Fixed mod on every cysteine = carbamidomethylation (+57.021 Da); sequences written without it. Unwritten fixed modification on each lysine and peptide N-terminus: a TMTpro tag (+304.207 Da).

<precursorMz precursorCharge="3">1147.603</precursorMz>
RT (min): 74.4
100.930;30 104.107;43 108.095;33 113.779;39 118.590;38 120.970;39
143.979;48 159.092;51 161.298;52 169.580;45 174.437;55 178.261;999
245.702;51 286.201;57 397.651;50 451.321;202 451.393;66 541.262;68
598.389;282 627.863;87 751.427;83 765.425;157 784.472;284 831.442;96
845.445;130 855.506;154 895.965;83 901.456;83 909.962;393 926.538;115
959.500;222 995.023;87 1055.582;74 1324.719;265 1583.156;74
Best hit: EKESATFQCEVAQPATEAAWFK
Reliability: 0.99
Other contenders: none
Taxon: Mus musculus
Residues the ladder does not order: E1-T6, F7-Q8, P14-T16
Peak annotations:
y1	451.321
y2	598.389
y3	784.472
y4	855.506
y5	926.538
y6	1055.582
y9	1324.719
b6++	627.863
b8++	765.425
b9++	845.445
b10++	909.962
b11++	959.500
b12++	995.023
b10-NH3++	901.456
internal PATEAA	541.262
Imm-W	159.092

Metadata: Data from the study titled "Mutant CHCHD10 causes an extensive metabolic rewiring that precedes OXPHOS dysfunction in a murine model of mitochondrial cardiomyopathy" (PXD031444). Organism: Mus musculus. The sample: material: heart. The proteins had been digested by trypsin. Spectra were acquired by HCD fragmentation; the instrument was Orbitrap Fusion Lumos.